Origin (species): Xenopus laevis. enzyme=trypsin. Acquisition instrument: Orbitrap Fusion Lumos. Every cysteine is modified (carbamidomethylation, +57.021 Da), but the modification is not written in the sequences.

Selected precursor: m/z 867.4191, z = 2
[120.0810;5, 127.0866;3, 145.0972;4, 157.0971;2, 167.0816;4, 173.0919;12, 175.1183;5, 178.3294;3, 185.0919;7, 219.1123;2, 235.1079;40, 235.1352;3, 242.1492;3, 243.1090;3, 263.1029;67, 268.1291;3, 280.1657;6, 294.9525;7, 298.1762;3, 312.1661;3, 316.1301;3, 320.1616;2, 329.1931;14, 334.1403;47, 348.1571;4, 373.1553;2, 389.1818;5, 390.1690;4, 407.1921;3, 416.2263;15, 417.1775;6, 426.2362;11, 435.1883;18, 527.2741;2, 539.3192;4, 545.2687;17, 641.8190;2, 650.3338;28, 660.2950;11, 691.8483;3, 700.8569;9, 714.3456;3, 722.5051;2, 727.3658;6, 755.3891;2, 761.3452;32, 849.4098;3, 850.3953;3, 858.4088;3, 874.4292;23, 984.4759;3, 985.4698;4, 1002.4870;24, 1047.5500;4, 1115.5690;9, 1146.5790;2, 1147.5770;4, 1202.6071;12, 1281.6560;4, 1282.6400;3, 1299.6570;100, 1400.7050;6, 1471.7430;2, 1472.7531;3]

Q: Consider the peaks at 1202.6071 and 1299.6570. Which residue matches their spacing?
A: The spacing of 97.0499 matches proline (P), whose residue mass is 97.0528.

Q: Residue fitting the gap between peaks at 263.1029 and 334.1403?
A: The distance between the peaks is 71.0374, which fits the residue mass of alanine (A), 71.0371.

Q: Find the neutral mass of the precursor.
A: Using (m/z − 1.00728) × 2, the mass is 1732.824 Da.

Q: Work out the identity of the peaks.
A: 120.0810: immonium F | 145.0972: AT-CO internal | 157.0971: PS-CO internal | 167.0816: PS-H2O internal | 173.0919: AT internal | 175.1183: y1 | 185.0919: PS internal | 219.1123: FA internal | 235.1079: a2 | 242.1492: LQ internal | 263.1029: b2 | 280.1657: PSL-H2O internal | 298.1762: PSL internal | 312.1661: y3-NH3 | 316.1301: b3-H2O | 320.1616: FAT internal | 329.1931: y3 | 334.1403: b3 | 407.1921: a4 | 416.2263: y4 | 417.1775: b4-H2O | 426.2362: PSLQ internal | 435.1883: b4 | 539.3192: PSLQI internal | 545.2687: y5 | 641.8190: y12-NH3++ | 650.3338: y12++ | 660.2950: y6 | 691.8483: y13-H2O++ | 700.8569: y13++ | 714.3456: b7-H2O | 727.3658: y14-H2O++ | 761.3452: y7 | 874.4292: y8 | 984.4759: y9-H2O | 985.4698: y9-NH3 | 1002.4870: y9 | 1115.5690: y10 | 1202.6071: y11 | 1281.6560: y12-H2O | 1282.6400: y12-NH3 | 1299.6570: y12 | 1400.7050: y13 | 1471.7430: y14 | 1472.7531: y14 isotope

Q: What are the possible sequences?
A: DFATPSLQITDESPGR (confident, 99%)

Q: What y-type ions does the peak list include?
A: y1, y3, y4, y5, y6, y7, y8, y9, y10, y11, y12, y13 and y14.

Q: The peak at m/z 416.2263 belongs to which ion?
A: It is y4 at m/z 416.2263: the last 4 residues (SPGR), charge 1+.

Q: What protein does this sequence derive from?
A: E3 ubiquitin-protein ligase RNF213 isoform X1 (LOC108699444, A0A8J1LJB5), residues 2443 to 2458; it is shared, with other genes numbering 1.